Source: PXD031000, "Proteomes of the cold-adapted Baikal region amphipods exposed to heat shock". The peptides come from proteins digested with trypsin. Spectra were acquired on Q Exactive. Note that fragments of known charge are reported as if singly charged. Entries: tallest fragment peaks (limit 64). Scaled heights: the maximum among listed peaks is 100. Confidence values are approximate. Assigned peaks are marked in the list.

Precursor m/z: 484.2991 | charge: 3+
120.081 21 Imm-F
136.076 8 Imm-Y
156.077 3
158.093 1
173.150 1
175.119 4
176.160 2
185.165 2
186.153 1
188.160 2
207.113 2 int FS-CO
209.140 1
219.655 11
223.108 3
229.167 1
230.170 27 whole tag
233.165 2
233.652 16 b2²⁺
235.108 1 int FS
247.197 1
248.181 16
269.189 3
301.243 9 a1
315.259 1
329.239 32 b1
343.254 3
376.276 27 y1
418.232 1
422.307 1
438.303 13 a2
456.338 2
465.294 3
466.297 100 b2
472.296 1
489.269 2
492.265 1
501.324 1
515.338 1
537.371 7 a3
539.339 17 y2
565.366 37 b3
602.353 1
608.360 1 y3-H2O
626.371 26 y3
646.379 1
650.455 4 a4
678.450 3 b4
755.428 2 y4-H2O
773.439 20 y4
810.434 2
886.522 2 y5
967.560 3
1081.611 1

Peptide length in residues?
It has 8 residues.

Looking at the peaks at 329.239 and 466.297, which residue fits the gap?
Measured gap 137.058 versus residue mass 137.059: a match to histidine (H).

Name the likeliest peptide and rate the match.
[TMT6plex]-VHVIFSYK[TMT6plex] (prob. 0.99)

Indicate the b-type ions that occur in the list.
b1, b2, b3 and b4.

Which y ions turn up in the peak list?
y1, y2, y3, y4 and y5.

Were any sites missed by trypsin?
No missed cleavages.

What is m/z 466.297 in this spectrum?
Identity of m/z 466.297: b2 - the first 2 residues (VH), charge 1+.